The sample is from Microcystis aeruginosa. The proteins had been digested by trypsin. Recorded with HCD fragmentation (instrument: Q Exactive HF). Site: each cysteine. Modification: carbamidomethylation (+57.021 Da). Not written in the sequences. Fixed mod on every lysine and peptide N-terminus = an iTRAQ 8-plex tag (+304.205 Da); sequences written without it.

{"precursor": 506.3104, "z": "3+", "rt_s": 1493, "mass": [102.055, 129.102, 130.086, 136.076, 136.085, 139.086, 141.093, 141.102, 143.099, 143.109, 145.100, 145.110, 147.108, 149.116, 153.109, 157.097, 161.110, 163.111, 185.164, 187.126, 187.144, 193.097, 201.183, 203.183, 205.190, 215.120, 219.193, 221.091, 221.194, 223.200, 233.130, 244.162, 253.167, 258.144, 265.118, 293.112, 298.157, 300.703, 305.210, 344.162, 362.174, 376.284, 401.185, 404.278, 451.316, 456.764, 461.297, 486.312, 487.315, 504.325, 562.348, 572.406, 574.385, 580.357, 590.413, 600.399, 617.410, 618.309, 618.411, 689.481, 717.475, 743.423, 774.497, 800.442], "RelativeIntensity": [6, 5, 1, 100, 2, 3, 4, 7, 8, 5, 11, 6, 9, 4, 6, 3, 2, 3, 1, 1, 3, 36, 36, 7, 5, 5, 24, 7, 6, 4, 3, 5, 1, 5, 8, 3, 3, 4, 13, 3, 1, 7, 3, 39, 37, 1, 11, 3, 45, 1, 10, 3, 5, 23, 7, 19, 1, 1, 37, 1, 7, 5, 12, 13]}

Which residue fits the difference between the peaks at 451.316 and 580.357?
The spacing comes out at 129.041. That corresponds to glutamate (E), residue mass 129.043.

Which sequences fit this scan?
VTLVGYEK (99%)

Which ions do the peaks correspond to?
102.055 (Imm-E); 129.102 (int VG-CO); 136.076 (Imm-Y); 157.097 (int VG); 193.097 (int GY-CO); 221.091 (int GY); 265.118 (int YE-CO); 293.112 (int YE); 305.210 (tag ion); 376.284 (a1); 404.278 (b1); 451.316 (y1); 487.315 (b2-H2O); 562.348 (y2-H2O); 580.357 (y2); 590.413 (a3); 600.399 (b3-H2O); 618.411 (b3); 689.481 (a4); 717.475 (b4); 743.423 (y3); 774.497 (b5); 800.442 (y4)

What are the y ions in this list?
y1, y2, y3 and y4.